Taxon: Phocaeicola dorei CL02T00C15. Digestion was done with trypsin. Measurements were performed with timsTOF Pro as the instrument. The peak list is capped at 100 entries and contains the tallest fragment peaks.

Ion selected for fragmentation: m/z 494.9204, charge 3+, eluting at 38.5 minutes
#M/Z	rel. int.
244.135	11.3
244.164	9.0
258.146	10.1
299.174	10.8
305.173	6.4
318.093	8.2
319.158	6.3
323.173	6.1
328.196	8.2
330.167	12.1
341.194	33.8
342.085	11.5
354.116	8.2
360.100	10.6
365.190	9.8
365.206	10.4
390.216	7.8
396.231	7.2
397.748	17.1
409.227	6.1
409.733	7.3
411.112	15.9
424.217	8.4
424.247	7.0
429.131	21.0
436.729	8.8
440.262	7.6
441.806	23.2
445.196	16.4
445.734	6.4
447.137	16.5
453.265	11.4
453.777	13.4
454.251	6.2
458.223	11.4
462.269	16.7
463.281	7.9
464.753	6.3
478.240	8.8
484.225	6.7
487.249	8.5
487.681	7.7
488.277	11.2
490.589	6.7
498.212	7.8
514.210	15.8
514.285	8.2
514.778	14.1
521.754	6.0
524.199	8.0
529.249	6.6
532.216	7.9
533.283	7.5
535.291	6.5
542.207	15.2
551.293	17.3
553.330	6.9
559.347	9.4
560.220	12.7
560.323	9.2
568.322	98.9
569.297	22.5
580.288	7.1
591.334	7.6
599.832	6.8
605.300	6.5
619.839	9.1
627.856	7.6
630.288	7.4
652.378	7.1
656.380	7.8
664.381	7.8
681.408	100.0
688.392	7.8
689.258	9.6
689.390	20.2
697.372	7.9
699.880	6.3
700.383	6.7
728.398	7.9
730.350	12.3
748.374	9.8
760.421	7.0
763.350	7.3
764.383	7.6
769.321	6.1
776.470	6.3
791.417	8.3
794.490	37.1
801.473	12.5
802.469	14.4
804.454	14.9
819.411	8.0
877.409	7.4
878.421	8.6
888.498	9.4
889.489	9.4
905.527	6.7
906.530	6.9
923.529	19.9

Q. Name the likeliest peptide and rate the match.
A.
#1 EDDSIEIINIHGK	very strong

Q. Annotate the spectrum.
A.
318.09,internal-DDS
330.17,internal-SIE
341.19,y3
360.10,b3
397.75,y7++
429.13,b4-H2O
445.20,internal-DSIE
447.14,b4
453.27,y8-H2O++
462.27,y8++
542.21,b5-H2O
551.29,y5-NH3
553.33,y10-H2O++
560.22,b5
568.32,y5
619.84,y11++
664.38,y6-NH3
681.41,y6
689.26,b6
794.49,y7
905.53,y8-H2O
906.53,y8-H2O isotope
923.53,y8

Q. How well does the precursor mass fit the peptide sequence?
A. m/z (calc) = 494.9193; error = +2.1 ppm.

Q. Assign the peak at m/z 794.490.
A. m/z 794.490 = y7; the last 7 residues (IINIHGK), charge 1+.

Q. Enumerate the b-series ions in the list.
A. b3, b4, b5 and b6.